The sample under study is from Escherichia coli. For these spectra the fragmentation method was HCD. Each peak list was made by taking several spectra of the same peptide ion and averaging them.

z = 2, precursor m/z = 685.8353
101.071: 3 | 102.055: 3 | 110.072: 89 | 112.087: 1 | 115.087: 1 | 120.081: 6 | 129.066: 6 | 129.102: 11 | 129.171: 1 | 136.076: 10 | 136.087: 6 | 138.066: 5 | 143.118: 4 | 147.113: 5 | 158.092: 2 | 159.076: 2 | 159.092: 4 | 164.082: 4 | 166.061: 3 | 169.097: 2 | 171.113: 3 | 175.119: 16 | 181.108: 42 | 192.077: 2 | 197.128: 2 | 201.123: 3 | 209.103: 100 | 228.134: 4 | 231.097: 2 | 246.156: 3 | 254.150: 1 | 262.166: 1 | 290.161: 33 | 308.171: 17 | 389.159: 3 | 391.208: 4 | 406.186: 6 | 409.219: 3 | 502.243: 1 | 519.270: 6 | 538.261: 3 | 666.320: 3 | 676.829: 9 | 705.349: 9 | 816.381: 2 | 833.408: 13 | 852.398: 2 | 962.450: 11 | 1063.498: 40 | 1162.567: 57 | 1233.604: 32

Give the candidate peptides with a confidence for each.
{"HAVTEQWLC[Carbamidomethyl]AR": 0.99}

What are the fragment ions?
101.071 immonium Q, 102.055 immonium E, 110.072 immonium H, 112.087 immonium R-NH3, 143.118 internal AV-CO, 158.092 y1-NH3, 159.092 immonium W, 171.113 internal AV, 175.119 y1, 181.108 a2, 201.123 internal VT, 209.103 b2, 231.097 internal TE, 246.156 y2, 290.161 b3-H2O, 308.171 b3, 389.159 y3-NH3, 391.208 b4-H2O, 406.186 y3, 409.219 b4, 502.243 y4-NH3, 519.270 y4, 538.261 b5, 666.320 b6, 676.829 parent-H2O++, 705.349 y5, 816.381 y6-NH3, 833.408 y6, 852.398 b7, 962.450 y7, 1063.498 y8, 1162.567 y9, 1233.604 y10